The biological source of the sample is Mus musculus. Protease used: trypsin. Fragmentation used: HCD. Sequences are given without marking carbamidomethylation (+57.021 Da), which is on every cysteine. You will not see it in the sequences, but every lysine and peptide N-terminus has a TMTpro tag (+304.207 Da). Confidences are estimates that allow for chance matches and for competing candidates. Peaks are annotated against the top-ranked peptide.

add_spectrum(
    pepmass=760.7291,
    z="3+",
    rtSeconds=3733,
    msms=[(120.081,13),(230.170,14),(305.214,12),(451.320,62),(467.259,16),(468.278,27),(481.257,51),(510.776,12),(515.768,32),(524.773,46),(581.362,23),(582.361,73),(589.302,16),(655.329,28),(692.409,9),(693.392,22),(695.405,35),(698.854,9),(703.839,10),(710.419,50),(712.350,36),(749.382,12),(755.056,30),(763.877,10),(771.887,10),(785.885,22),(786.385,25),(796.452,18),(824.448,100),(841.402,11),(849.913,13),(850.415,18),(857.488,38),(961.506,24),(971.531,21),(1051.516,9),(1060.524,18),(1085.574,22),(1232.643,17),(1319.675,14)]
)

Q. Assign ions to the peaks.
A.
451.32: y1
582.36: y2
710.42: y3
857.49: y4
971.53: y5
1085.57: y6
1232.64: y7
1319.68: y8
850.42: y11^2+
468.28: b1
581.36: b2
695.41: b3
824.45: b4
961.51: b5
481.26: b5^2+
524.77: b6^2+
655.33: b8^2+
712.35: b9^2+
785.89: b10^2+
849.91: b11^2+
692.41: y3-H2O
693.39: y3-NH3
515.77: b6-H2O^2+
589.30: b7-H2O^2+
703.84: b9-NH3^2+
841.40: b11-NH3^2+
796.45: a4
755.06: parent-NH3^3+
120.08: F immonium
305.21: tag ion
786.39: b10^2+ M+1

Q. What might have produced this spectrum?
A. YINEHSFNNFQMK (very strong, 99%)